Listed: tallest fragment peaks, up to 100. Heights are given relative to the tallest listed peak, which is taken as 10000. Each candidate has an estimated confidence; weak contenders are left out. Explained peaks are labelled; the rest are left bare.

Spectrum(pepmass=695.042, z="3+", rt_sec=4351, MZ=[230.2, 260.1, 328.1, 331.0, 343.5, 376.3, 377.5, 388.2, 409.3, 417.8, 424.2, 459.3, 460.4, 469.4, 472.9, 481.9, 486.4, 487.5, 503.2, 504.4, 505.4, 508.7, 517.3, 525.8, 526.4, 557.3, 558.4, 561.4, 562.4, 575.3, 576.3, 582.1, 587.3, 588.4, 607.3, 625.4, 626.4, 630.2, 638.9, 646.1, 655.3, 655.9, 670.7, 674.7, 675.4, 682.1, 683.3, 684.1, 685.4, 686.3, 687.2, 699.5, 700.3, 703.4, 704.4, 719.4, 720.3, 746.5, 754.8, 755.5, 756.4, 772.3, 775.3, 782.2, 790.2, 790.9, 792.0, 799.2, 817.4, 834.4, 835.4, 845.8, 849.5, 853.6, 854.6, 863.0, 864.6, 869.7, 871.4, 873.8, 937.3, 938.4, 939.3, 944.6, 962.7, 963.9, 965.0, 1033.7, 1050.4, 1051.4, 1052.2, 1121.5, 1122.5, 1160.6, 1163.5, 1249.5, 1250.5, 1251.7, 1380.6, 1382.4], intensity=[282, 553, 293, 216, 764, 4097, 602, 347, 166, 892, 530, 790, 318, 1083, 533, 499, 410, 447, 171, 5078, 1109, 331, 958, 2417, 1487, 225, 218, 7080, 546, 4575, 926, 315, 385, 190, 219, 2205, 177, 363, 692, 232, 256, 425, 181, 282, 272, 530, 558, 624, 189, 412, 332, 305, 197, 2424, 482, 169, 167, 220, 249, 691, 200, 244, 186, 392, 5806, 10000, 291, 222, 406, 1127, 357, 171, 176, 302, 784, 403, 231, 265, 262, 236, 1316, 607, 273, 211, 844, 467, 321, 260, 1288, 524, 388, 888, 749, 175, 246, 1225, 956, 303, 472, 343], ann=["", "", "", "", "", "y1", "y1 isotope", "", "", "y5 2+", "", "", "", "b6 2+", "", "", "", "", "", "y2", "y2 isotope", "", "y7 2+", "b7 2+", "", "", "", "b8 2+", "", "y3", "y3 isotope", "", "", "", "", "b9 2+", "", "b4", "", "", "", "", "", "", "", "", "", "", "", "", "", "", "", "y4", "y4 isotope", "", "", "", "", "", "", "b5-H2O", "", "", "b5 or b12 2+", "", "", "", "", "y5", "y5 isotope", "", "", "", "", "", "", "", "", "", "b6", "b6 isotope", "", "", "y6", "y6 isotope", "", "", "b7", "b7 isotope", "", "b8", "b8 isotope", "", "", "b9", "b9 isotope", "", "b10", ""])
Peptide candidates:
1. (tmt)-LGTEC(cam)FLAQMQAQK(tmt)	99%
Modifications: a TMT 6/10/11-plex tag on the N-terminus, carbamidomethylation on C5 and a TMT 6/10/11-plex tag on K14
Calculated monoisotopic mass: 2082.1008 Da
From protein: Centromere/kinetochore protein zw10 homolog (Zw10, O54692)
Neutral mass: 2082.104 Da

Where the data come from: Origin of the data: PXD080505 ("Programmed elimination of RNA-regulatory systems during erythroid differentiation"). Species listed for the study: Homo sapiens and Mus musculus. Experimental condition: material: sorted blood reticulocytes; method: TMT multiplexed, SPS-MS3 with FAIMS; fraction: BPRP fraction 04. The digest was prepared with trypsin. Precursors were fragmented using CID. MS2 resolution: low (0.5 m/z tolerance).